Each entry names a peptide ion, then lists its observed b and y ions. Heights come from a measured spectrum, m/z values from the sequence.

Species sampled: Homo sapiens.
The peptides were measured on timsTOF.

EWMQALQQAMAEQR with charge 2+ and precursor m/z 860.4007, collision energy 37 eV
• 303.178 → 58 y(2)
• 316.129 → 14 b(2)
• 432.220 → 100 y(3)
• 447.170 → 32 b(3)
• 503.257 → 83 y(4)
• 575.228 → 30 b(4)
• 634.298 → 32 y(5)
• 646.265 → 17 b(5)
• 705.335 → 31 y(6)
• 759.349 → 35 b(6)
• 833.393 → 44 y(7)
• 887.408 → 40 b(7)
• 961.452 → 55 y(8)
• 1015.467 → 27 b(8)
• 1074.536 → 55 y(9)
• 1086.504 → 21 b(9)
• 1145.573 → 26 y(10)
• 1217.544 → 18 b(10)
• 1273.632 → 19 y(11)
• 1288.581 → 12 b(11)
• 1404.672 → 17 y(12)
• 1417.624 → 31 b(12)

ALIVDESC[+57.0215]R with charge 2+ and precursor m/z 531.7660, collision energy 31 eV
• 298.213 → 15 b(3)
• 335.150 → 32 y(2)
• 397.281 → 13 b(4)
• 422.182 → 19 y(3)
• 551.224 → 35 y(4)
• 641.350 → 11 b(6)
• 666.251 → 63 y(5)
• 765.320 → 100 y(6)
• 878.404 → 62 y(7)

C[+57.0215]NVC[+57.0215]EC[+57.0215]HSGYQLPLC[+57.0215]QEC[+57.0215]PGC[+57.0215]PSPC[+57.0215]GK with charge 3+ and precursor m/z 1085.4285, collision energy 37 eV
• 374.149 → 36 b(3)
• 461.218 → 52 y(4)
• 480.207 → 74 y(9)++
• 645.302 → 58 y(6)
• 663.223 → 45 b(5)
• 698.247 → 64 b(11)++
• 754.789 → 100 b(12)++
• 803.316 → 74 b(13)++
• 859.858 → 76 b(14)++
• 862.355 → 35 y(8)
• 873.857 → 64 y(15)++
• 930.399 → 67 y(16)++
• 939.873 → 50 b(15)++
• 959.407 → 80 y(9)
• 960.312 → 42 b(7)
• 1003.902 → 42 b(16)++
• 1068.424 → 50 b(17)++
• 1104.366 → 82 b(9)
• 1119.438 → 21 y(10)
• 1148.439 → 45 b(18)++
• 1225.476 → 54 b(20)++
• 1248.481 → 39 y(11)
• 1305.491 → 26 b(21)++
• 1376.539 → 30 y(12)
• 1395.487 → 26 b(11)
• 1397.534 → 63 b(23)++
• 1441.068 → 63 y(24)++
• 1490.602 → 64 y(25)++
• 1508.572 → 34 b(12)

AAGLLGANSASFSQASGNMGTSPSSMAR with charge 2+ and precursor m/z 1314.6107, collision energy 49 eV
• 648.313 → 100 y(6)
• 1024.455 → 81 y(10)
• 1195.519 → 67 y(12)
• 1346.670 → 70 b(15)
• 1353.589 → 54 y(14)

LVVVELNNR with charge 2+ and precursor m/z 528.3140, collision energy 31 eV
• 213.160 → 34 b(2)
• 312.228 → 21 b(3)
• 403.205 → 57 y(3)
• 411.297 → 51 b(4)
• 516.289 → 27 y(4)
• 645.331 → 48 y(5)
• 744.400 → 62 y(6)
• 843.468 → 100 y(7)
• 942.537 → 23 y(8)

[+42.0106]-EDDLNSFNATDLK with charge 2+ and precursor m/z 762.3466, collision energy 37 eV
• 260.197 → 43 y(2)
• 287.087 → 16 b(2)
• 375.224 → 55 y(3)
• 402.114 → 93 b(3)
• 476.271 → 55 y(4)
• 515.198 → 100 b(4)
• 547.309 → 73 y(5)
• 629.241 → 42 b(5)
• 661.352 → 40 y(6)
• 716.273 → 29 b(6)
• 808.420 → 50 y(7)
• 895.452 → 93 y(8)
• 1009.495 → 35 y(9)
• 1048.422 → 29 b(9)
• 1237.606 → 32 y(11)
• 1264.496 → 30 b(11)
• 1352.633 → 28 y(12)

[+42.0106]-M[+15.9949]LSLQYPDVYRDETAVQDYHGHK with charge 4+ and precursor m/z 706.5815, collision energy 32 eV
• 303.137 → 100 b(2)
• 341.193 → 42 y(3)
• 390.169 → 45 b(3)
• 492.238 → 88 y(8)++
• 631.312 → 34 b(5)
• 859.898 → 88 y(14)++
• 884.401 → 24 y(7)
• 1006.455 → 62 b(8)
• 1015.472 → 95 y(17)++
• 1097.003 → 47 y(18)++
• 1161.033 → 49 y(19)++

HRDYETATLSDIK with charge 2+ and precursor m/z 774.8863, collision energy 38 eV
• 260.197 → 71 y(2)
• 294.167 → 46 b(2)
• 375.224 → 94 y(3)
• 409.194 → 43 b(3)
• 462.256 → 100 y(4)
• 572.258 → 49 b(4)
• 676.388 → 68 y(6)
• 701.300 → 83 b(5)
• 747.425 → 29 y(7)
• 802.348 → 47 b(6)
• 848.472 → 71 y(8)
• 873.385 → 20 b(7)
• 974.433 → 49 b(8)
• 1087.517 → 49 b(9)
• 1174.549 → 54 b(10)
• 1255.605 → 54 y(11)
• 1289.576 → 99 b(11)
• 1402.660 → 39 b(12)

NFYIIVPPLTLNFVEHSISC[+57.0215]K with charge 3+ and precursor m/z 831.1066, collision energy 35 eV
• 394.175 → 45 y(3)
• 425.182 → 100 b(3)
• 538.266 → 24 b(4)
• 651.350 → 57 b(5)
• 750.419 → 50 b(6)
• 871.451 → 92 y(15)++
• 920.985 → 55 y(16)++
• 977.527 → 50 y(17)++
• 1034.069 → 64 y(18)++

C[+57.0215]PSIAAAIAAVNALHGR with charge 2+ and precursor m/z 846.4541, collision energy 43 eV
• 232.140 → 13 y(2)
• 258.091 → 36 b(2)
• 345.123 → 100 b(3)
• 369.199 → 15 y(3)
• 458.207 → 48 b(4)
• 482.283 → 8 y(4)
• 529.244 → 29 b(5)
• 553.320 → 25 y(5)
• 600.281 → 51 b(6)
• 667.363 → 14 y(6)
• 671.318 → 54 b(7)
• 766.432 → 22 y(7)
• 784.402 → 29 b(8)
• 837.469 → 62 y(8)
• 855.439 → 14 b(9)
• 908.506 → 36 y(9)
• 926.476 → 16 b(10)
• 1021.590 → 32 y(10)
• 1025.545 → 14 b(11)
• 1092.627 → 27 y(11)
• 1139.588 → 7 b(12)
• 1163.664 → 32 y(12)
• 1210.625 → 13 b(13)
• 1234.702 → 25 y(13)
• 1347.786 → 16 y(14)
• 1434.818 → 6 y(15)
• 1460.768 → 7 b(15)
• 1517.789 → 30 b(16)

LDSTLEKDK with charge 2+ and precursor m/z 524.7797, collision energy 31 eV
• 229.118 → 35 b(2)
• 262.140 → 23 y(2)
• 390.235 → 32 y(3)
• 417.198 → 32 b(4)
• 519.277 → 19 y(4)
• 530.282 → 23 b(5)
• 632.361 → 100 y(5)
• 733.409 → 56 y(6)
• 820.441 → 25 y(7)
• 902.447 → 38 b(8)
• 935.468 → 77 y(8)

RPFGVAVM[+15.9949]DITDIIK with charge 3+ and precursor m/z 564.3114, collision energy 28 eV
• 254.161 → 70 b(2)
• 364.216 → 48 b(7)++
• 373.281 → 34 y(3)
• 401.230 → 27 b(3)
• 437.734 → 79 b(8)++
• 482.755 → 47 y(8)++
• 488.308 → 48 y(4)
• 532.289 → 68 y(9)++
• 551.789 → 72 b(10)++
• 557.319 → 42 b(5)
• 567.807 → 58 y(10)++
• 589.356 → 48 y(5)
• 628.357 → 47 b(6)
• 702.440 → 39 y(6)
• 716.369 → 30 b(13)++
• 719.387 → 45 y(13)++
• 727.425 → 100 b(7)
• 817.467 → 42 y(7)
• 964.502 → 22 y(8)
• 989.487 → 39 b(9)